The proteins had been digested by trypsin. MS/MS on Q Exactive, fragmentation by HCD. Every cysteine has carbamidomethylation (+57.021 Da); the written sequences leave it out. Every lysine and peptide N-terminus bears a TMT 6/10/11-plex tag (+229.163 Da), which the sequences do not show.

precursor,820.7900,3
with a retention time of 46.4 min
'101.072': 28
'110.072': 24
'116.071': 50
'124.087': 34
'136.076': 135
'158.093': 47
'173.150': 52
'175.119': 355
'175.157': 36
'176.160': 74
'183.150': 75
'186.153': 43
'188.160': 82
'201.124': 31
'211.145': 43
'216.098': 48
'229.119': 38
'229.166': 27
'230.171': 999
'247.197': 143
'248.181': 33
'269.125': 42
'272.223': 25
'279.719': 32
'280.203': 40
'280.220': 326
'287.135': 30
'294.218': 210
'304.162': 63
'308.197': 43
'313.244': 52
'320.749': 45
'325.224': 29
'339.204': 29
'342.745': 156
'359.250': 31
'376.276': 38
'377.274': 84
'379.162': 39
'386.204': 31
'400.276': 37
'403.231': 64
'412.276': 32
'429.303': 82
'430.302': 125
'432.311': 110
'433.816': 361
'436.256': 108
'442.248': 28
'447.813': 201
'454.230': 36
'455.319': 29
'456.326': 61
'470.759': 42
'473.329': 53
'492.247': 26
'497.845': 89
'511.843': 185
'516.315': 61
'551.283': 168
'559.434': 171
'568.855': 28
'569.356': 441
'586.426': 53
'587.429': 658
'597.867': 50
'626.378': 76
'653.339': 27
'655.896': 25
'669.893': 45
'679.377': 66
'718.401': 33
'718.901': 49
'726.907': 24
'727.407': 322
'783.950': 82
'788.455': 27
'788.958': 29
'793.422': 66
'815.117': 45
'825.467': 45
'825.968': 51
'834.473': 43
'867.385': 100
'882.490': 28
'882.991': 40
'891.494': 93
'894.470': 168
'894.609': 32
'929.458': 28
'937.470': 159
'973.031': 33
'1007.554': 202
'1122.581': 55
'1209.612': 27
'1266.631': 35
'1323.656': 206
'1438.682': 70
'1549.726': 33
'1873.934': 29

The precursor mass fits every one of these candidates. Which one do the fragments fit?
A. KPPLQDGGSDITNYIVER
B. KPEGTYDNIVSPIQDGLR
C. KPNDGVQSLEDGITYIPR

Answer A: KPPLQDGGSDITNYIVER. b and y ions matched: 29 for A, 7 for B and 6 for C.

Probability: 0.99
Fragment ions:
ion	m/z
whole tag	230.171
b1	587.429
b6++	569.356
y1	175.119
b10++	727.407
b1++	294.218
y12	1323.656
y8	1007.554
b4++	447.813
b5++	511.843
a1	559.434
y7	894.470
int PPLQD	551.283
y17++	937.470
b2++	342.745
imm(Y)	136.076
int PPLQ	436.256
b13++	891.494
b11++	783.950
b8++	626.378
int PL-CO	183.150
y13	1438.682
y5	679.377
y6	793.422
y3	403.231
y2	304.162
y4	516.315
y9	1122.581
b12-NH3++	825.968
b7++	597.867
b10-NH3++	718.901
int TN	216.098
y1-NH3	158.093
parent-NH3+++	815.117
b12-H2O++	825.467
b9++	669.893
int PPL	308.197
b12++	834.473
int PL	211.145
b13-H2O++ 13C	882.991
int TNY	379.162
int DI	229.119
int PLQD	454.230
y11	1266.631
y14-NH3	1549.726
b14++	973.031
b10-H2O++	718.401
y3-NH3	386.204
int DI-CO	201.124
y2-NH3	287.135
int PLQ	339.204
y17	1873.934
b13-H2O++	882.490
imm(Q)	101.072
y10	1209.612
int ITNY	492.247